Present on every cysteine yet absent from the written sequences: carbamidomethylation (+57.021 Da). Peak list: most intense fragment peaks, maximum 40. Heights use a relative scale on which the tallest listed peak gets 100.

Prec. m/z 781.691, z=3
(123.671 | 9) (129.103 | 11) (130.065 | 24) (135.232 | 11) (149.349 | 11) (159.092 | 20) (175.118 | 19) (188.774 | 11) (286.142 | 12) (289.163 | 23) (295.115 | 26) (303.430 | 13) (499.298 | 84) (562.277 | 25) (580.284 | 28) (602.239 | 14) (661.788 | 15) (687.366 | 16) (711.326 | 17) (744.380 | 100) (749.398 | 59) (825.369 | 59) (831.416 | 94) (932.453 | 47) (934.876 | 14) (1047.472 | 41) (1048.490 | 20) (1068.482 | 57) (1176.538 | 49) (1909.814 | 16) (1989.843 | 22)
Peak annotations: 159.092 imm W, 175.118 y1, 286.142 GVE internal, 289.163 y2, 295.115 b2, 499.298 y4, 562.277 b5-H2O, 580.284 b5, 687.366 y6, 711.326 b6, 744.380 y7, 825.369 b7, 831.416 y8, 932.453 y9, 1047.472 y10, 1068.482 b9, 1176.538 y11
Peptide call: (carb)-NHLTAMNWGVEDTSGGMPLNR (85%)
Elemental formula: C97H151N31O33S2 | Theoretical neutral mass: 2342.0532 Da | Share of listed intensity explained: 74% | Bonds covered: 14 of 20 | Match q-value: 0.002 | Protein: Galectin (LOC113507075, A0A7E5WXZ8) | Residues: 71-91 | Organism: Trichoplusia ni | Order not shown by the fragments: N1-H2, L3-A5, W8-G9, G16-M17, P18-L19

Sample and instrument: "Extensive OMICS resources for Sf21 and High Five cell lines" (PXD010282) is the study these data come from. Species in the dataset: Spodoptera frugiperda and Trichoplusia ni. Sample details: strain: High Five; material: cells; extract: tryptic peptides, high pH reversed-phase prefractionated; method: MaxQuant Andromeda peak list, HCD FTMS. Proteolytic enzyme: trypsin. These are deconvoluted peaks, so an ion of higher charge, the precursor included, can appear at its 1+ m/z.